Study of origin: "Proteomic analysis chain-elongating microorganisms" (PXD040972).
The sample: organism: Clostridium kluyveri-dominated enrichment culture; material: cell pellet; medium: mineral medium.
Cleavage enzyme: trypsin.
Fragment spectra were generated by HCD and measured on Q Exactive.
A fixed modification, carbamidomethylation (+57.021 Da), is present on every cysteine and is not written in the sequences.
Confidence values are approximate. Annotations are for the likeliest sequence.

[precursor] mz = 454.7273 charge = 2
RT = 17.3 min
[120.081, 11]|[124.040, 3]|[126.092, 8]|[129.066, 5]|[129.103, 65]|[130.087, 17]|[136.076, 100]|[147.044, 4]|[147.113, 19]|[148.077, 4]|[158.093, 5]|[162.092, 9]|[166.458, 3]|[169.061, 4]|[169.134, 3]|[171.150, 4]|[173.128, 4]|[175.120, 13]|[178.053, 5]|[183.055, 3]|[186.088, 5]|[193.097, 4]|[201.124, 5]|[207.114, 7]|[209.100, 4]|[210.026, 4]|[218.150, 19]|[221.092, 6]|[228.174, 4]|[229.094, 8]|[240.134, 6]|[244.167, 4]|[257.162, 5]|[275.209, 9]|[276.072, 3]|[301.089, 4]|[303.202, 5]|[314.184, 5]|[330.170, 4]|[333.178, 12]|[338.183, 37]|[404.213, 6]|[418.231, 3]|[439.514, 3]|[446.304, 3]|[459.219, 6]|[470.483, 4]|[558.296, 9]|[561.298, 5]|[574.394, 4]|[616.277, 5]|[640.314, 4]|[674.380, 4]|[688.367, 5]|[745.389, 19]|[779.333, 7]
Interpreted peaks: 129.10 is y1-H2O; 130.09 is y1-NH3; 136.08 is imm Y; 147.11 is y1; 193.10 is a2; 201.12 is y2-NH3; 218.15 is y2; 221.09 is b2; 229.09 is int. GGN; 333.18 is y3; 404.21 is y4; 688.37 is y7; 745.39 is y8
Peptide candidates:
1) YGGNIADAK 99%
Modified residues: none
Formula: C39H61N11O14
Theoretical neutral mass: 907.4399 Da
Neutral mass: 907.440 Da
Order taken from the database: G3-I5